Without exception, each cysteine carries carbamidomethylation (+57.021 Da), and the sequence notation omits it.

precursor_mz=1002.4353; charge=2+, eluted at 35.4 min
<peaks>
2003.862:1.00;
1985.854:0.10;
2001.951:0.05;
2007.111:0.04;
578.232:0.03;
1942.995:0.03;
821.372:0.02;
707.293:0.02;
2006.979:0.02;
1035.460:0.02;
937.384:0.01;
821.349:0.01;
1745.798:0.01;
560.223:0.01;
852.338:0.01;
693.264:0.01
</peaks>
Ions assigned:
2003.862,prec
578.232,y(4)
821.372,y(13)-NH3²⁺
707.293,b(6)
1035.460,y(8)
821.349,y(6)
1745.798,y(14)
560.223,y(4)-H2O
852.338,b(7)-H2O
693.264,y(5)
Candidate: EESFVDYVVDKDECNR [90%]
Elemental formula: C84H126N22O33S
Bonds covered: 6 of 15
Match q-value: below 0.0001
Source protein: acetyl-CoA C-acyltransferase (CCNA_03575, A0A0H3CFB3)
Position in protein: 208-223
Neutral mass: 2002.856 Da
Residues whose order the peaks leave open: S3-D6, Y7-V8, V9-D10, E13-R16

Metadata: The sample was obtained from Caulobacter vibrioides NA1000. Sample details: strain: NA1000; material: whole cells. enzyme=trypsin. The experiment used timsTOF Pro as its mass spectrometer.